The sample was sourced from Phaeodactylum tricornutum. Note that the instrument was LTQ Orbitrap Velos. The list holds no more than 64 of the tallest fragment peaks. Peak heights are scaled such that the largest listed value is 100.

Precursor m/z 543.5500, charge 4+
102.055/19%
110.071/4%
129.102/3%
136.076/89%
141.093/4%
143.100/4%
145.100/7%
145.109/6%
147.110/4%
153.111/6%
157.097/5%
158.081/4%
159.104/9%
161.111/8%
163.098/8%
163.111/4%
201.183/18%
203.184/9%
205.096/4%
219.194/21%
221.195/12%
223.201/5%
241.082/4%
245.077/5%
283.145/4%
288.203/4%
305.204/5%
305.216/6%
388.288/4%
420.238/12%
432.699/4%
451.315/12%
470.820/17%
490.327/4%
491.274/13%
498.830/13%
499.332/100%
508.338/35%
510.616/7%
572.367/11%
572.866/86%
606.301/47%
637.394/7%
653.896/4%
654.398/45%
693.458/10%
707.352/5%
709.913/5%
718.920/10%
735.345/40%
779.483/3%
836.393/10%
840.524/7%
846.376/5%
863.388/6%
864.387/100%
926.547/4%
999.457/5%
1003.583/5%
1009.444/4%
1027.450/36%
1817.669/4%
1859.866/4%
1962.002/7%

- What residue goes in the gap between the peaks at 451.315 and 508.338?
  The difference is 57.023, which corresponds to glycine (G), residue mass 57.021.

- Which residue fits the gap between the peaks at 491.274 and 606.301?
  The gap amounts to 115.027; the matching residue is aspartate (D) at residue mass 115.027.

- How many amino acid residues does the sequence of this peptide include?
  Number of residues: 11.

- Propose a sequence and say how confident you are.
  * [iTRAQ8plex]-DADEEYFGK[iTRAQ8plex]GK[iTRAQ8plex] (prob. 99%)

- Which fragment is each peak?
  451.315: y(1), 508.338: y(2), 470.820: y(3)++, 499.332: y(4)++, 572.866: y(5)++, 654.398: y(6)++, 718.920: y(7)++, 420.238: b(1), 491.274: b(2), 606.301: b(3), 735.345: b(4), 864.387: b(5), 1027.450: b(6), 490.327: y(2)-H2O, 709.913: y(7)-H2O++, 846.376: b(5)-H2O, 1009.444: b(6)-H2O, 707.352: a(4), 836.393: a(5), 999.457: a(6), 205.096: internal FG, 245.077: internal DE, 637.394: internal FGK[iTRAQ8plex], 102.055: Imm-E, 136.076: Imm-Y, 305.216: cleaved tag

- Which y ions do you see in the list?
  y1, y2, y3, y4, y5, y6 and y7.

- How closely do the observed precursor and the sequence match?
  Referenced to the computed m/z of 543.5491, the error is +1.6 ppm.

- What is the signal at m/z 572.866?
  At m/z 572.866 the ion is y(5)++, which denotes the last 5 residues (FGKGK), charge 2+.